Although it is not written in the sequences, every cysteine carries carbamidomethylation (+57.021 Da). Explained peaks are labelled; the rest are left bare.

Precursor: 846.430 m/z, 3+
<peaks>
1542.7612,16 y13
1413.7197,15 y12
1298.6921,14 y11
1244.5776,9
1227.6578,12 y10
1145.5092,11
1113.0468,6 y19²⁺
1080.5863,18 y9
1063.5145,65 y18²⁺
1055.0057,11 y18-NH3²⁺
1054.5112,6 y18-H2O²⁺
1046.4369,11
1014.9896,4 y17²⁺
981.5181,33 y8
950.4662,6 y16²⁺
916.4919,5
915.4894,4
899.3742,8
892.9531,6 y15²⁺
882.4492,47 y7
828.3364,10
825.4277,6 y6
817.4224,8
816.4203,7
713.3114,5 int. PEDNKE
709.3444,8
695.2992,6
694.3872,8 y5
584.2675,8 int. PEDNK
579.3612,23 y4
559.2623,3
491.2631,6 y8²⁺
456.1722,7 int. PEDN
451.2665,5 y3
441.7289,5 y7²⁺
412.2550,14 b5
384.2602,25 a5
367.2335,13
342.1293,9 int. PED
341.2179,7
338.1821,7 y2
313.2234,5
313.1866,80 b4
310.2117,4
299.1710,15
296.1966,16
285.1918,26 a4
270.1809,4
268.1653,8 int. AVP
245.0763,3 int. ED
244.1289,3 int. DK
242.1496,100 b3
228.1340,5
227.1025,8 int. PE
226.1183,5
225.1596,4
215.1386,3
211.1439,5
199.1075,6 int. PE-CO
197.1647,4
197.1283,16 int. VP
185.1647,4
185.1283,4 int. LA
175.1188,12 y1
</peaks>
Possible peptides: {"GLAAVPEDNKEDAFVVGMDKIYR": "99%"}
Chemical formula: C112H177N29O36S
Explained intensity: 78%
Backbone bonds with an ion: 19 of 22

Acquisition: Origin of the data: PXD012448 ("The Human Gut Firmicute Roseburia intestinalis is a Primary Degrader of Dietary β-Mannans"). The sample originates from Roseburia intestinalis L1-82. Recorded for this sample: strain: L1-82; genome: PRJNA30005; medium: YCFA with 0.5% glucose; time: mid-exponential phase. Protein digestion was performed with trypsin. The measurements used Q Exactive as the mass spectrometer and HCD for fragmentation.